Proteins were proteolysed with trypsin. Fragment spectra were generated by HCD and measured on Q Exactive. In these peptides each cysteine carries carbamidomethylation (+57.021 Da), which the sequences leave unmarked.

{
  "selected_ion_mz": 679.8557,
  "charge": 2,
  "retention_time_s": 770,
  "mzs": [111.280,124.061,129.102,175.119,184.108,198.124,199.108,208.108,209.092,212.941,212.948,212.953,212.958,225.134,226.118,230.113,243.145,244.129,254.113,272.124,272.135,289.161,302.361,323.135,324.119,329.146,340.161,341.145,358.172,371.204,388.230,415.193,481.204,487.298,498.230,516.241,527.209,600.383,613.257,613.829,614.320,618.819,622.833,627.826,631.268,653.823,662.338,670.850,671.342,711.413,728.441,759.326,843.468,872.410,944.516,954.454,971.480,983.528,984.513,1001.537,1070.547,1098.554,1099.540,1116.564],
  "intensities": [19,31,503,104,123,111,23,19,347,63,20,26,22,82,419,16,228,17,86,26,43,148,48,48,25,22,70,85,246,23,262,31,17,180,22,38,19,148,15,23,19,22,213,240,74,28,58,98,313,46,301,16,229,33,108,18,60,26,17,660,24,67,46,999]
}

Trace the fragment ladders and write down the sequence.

Precursor at m/z 679.8557 and 2+, hence neutral mass 1357.697 Da.

The y series goes from the C-terminus, and its starting value is water plus a proton (19.018):
y1 175.119: +156.101 = R
y2 289.161: +114.042 = N
y3 388.230: +99.069 = V
y4 487.298: +99.068 = V
y5 600.383: +113.085 = L/I
y6 728.441: +128.058 = Q
y7 843.468: +115.027 = D
y8 944.516: +101.048 = T
y9 1001.537: +57.021 = G
y10 1116.564: +115.027 = D
Difference between MH+ and the last y ion: 242.14 = a gap that fits E + L/I, or K + N (order open)

b series, N-terminal end first, starting from the mass of a proton (1.007):
b2 243.145: +242.138 = a gap that fits E + L/I, or K + N (order open)
b3 358.172: +115.027 = D
b4 415.193: +57.021 = G
b5 516.241: +101.048 = T
b6 631.268: +115.027 = D
b7 759.326: +128.058 = Q
b8 872.410: +113.084 = L/I
b9 971.480: +99.070 = V
b10 1070.547: +99.067 = V
Subtracting water and the last b ion from MH+: 270.15 = a gap that fits N + R (order open)

Together the steps give <gap 242.138>DGTDQLVVNR, with each open stretch written as its mass. L stands for leucine or isoleucine, which have the same mass.

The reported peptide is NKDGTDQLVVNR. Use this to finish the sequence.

242.138 Da is NK, whose residues add up to 242.138.
Total: 1357.695 Da calculated, 1357.697 Da from the precursor.

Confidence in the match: 0.99
Identified fragments: [(175.12, "y1+"), (225.13, "b2-H2O+"), (226.12, "b2-NH3+"), (243.15, "b2+"), (244.13, "internal KD"), (272.14, "y2-NH3+"), (289.16, "y2+"), (340.16, "b3-H2O+"), (341.15, "b3-NH3+"), (358.17, "b3+"), (371.20, "y3-NH3+"), (388.23, "y3+"), (415.19, "b4+"), (487.30, "y4+"), (498.23, "b5-H2O+"), (516.24, "b5+"), (600.38, "y5+"), (613.26, "b6-H2O+"), (613.83, "y11-H2O++"), (614.32, "y11-NH3++"), (622.83, "y11++"), (631.27, "b6+"), (670.85, "p-H2O++"), (671.34, "p-NH3++"), (711.41, "y6-NH3+"), (728.44, "y6+"), (759.33, "b7+"), (843.47, "y7+"), (872.41, "b8+"), (944.52, "y8+"), (954.45, "b9-NH3+"), (971.48, "b9+"), (983.53, "y9-H2O+"), (984.51, "y9-NH3+"), (1001.54, "y9+"), (1070.55, "b10+"), (1098.55, "y10-H2O+"), (1099.54, "y10-NH3+"), (1116.56, "y10+")]